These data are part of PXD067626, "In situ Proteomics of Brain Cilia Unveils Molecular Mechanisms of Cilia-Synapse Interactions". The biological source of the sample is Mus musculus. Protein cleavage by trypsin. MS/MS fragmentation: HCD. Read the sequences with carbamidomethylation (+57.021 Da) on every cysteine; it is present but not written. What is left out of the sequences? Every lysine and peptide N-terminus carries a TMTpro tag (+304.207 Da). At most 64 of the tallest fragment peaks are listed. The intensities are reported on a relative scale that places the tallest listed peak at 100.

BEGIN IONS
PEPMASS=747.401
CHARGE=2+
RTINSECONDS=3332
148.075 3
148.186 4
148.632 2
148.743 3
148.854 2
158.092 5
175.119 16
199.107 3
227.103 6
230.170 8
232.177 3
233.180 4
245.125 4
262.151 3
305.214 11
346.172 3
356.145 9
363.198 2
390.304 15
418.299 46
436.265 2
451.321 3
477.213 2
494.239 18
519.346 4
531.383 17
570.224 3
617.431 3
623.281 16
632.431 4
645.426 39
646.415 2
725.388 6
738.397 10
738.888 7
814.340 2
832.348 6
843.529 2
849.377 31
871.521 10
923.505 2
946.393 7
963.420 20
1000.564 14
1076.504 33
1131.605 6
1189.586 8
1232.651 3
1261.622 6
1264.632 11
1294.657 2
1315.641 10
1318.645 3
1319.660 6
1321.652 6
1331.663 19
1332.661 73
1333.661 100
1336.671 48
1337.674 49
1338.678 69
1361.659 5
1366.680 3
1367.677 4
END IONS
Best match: LLNPEEMTSR (near certain, 99%)
Mods: only the fixed ones; Formula: C57[13C]7H109N15[15N]2O21S; Monoisotopic mass: 1492.7880 Da; Cleavages seen: 8 of 9; From protein: Protein arginine N-methyltransferase 8 (Prmt8, Q6PAK3); Position in protein: 64-73; Observed mass: 1492.787 Da; Order not fixed by the main ion series: P4-E5
Assignments: {"158.092": "y1-NH3", "175.119": "y1", "199.107": "int PE-CO", "227.103": "int PE", "245.125": "y2-NH3", "262.151": "y2", "305.214": "intact tag", "346.172": "y3-NH3", "356.145": "int PEE", "363.198": "y3", "390.304": "a1", "418.299": "b1", "477.213": "y4-NH3", "494.239": "y4", "531.383": "b2", "617.431": "a3", "623.281": "y5", "645.426": "b3", "738.397": "precursor-H2O²⁺", "738.888": "precursor-NH3²⁺", "832.348": "y7-NH3", "843.529": "a5", "849.377": "y7", "871.521": "b5", "946.393": "y8-NH3", "963.420": "y8", "1000.564": "b6", "1076.504": "y9", "1131.605": "b7", "1232.651": "b8"}